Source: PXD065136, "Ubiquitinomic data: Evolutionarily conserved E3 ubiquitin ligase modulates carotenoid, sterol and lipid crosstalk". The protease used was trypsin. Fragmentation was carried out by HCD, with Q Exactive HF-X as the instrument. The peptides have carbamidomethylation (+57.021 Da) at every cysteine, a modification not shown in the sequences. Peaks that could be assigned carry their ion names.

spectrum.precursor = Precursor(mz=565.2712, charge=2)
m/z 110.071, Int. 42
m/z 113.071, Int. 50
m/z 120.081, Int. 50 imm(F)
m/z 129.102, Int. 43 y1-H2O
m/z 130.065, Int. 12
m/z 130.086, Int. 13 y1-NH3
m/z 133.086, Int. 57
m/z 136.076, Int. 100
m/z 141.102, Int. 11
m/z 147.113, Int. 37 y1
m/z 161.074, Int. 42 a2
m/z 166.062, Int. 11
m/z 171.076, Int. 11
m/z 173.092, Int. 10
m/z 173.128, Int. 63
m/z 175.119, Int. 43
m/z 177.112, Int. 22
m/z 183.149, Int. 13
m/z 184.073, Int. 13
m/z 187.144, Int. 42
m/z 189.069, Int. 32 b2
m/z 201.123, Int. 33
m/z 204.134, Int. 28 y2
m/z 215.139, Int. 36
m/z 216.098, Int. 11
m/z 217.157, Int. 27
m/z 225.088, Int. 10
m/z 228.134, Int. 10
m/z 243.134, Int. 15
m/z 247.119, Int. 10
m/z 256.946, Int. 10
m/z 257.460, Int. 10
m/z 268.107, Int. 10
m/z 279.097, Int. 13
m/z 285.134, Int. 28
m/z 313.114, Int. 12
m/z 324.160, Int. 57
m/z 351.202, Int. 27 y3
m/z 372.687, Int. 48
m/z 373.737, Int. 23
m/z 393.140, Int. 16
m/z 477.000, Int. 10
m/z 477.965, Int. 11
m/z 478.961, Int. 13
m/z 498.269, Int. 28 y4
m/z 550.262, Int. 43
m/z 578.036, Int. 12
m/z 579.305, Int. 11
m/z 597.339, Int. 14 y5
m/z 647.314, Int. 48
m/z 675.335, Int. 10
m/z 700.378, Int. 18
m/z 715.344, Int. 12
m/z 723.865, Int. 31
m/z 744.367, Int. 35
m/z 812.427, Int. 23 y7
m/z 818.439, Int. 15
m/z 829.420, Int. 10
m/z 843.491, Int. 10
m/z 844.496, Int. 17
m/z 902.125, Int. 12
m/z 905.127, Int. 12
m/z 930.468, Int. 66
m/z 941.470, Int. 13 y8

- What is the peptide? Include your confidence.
  GMESQVFFGK
Chance of being right: 99%

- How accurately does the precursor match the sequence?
  The error is +0.4 ppm relative to the theoretical m/z of 565.2710.

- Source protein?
  Uncharacterized conserved protein (A0A0F7SEH2), residues 458 to 467.